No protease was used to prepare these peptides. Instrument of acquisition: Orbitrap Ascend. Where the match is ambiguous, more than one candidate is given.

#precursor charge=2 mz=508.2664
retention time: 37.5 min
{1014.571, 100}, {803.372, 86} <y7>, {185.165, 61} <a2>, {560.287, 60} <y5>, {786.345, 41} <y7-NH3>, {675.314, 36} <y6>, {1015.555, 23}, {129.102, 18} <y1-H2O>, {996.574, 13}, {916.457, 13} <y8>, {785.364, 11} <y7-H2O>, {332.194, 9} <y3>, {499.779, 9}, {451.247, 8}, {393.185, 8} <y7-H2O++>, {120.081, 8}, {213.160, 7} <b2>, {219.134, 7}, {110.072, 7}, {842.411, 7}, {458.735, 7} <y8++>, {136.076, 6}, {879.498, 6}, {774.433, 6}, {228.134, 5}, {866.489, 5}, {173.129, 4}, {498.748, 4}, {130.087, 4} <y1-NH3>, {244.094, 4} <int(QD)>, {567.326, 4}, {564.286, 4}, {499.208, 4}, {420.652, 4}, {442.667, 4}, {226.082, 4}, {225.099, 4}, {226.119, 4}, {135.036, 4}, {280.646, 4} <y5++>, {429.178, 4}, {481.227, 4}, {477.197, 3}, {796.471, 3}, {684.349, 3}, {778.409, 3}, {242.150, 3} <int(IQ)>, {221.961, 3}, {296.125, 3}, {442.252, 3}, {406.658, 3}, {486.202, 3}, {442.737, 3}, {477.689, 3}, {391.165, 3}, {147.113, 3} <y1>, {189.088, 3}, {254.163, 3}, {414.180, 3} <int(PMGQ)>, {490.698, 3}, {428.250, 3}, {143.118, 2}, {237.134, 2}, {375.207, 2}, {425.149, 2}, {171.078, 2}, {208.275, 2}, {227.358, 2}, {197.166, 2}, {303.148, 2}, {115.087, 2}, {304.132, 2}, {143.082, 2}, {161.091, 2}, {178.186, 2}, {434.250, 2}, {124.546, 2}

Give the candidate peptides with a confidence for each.
VIQDPMGQK, 99%

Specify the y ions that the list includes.
y1, y3, y5, y6, y7 and y8.

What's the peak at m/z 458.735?
The signal at m/z 458.735 is annotated y8++: the last 8 residues (IQDPMGQK), charge 2+.

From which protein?
Filamin-A (FLNA, P21333), residues 419 to 427.